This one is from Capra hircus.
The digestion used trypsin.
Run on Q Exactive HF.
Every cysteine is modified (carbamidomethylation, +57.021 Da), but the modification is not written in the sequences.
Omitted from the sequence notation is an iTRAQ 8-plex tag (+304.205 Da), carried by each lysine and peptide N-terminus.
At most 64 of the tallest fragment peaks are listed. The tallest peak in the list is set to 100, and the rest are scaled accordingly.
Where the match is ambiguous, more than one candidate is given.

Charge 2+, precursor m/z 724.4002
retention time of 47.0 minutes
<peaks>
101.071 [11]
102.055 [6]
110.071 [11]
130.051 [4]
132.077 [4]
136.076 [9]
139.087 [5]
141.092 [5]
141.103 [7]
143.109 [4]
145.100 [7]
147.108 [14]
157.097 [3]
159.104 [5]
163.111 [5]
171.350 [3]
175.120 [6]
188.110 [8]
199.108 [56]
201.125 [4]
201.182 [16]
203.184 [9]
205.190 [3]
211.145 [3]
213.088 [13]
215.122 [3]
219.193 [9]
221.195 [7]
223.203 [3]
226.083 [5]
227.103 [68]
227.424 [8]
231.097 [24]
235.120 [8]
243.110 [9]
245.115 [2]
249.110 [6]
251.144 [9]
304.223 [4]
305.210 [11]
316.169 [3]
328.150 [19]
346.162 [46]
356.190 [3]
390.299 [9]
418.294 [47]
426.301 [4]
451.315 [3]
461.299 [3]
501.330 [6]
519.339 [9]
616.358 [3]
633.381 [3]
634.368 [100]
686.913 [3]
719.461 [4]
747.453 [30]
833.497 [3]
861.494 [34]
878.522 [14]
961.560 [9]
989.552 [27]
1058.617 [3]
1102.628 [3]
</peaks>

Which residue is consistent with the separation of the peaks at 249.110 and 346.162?
The gap amounts to 97.052; the matching residue is proline (P) at residue mass 97.053.

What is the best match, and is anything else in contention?
- LTDINQLPET - 99%

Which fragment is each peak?
| m/z | ion |
|---|---|
| 101.071 | Imm-Q |
| 102.055 | y(1)-H2O |
| 199.108 | internal-PE-CO |
| 211.145 | internal-LP |
| 227.103 | internal-PE |
| 231.097 | y(2)-H2O |
| 243.110 | internal-NQ |
| 249.110 | y(2) |
| 305.210 | whole tag |
| 328.150 | y(3)-H2O |
| 346.162 | y(3) |
| 356.190 | internal-INQ |
| 390.299 | a(1) |
| 418.294 | b(1) |
| 501.330 | b(2)-H2O |
| 519.339 | b(2) |
| 616.358 | b(3)-H2O |
| 634.368 | b(3) |
| 719.461 | a(4) |
| 747.453 | b(4) |
| 833.497 | a(5) |
| 861.494 | b(5) |
| 961.560 | a(6) |
| 989.552 | b(6) |
| 1102.628 | b(7) |

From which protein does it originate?
Rab GTPase-binding effector protein 1 (RABEP1, A0A452F882), residues 861 to 870 (shared; other genes: 2).

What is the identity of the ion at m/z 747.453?
Peak m/z 747.453 -> b(4): the first 4 residues (LTDI), charge 1+.

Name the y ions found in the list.
y2 and y3.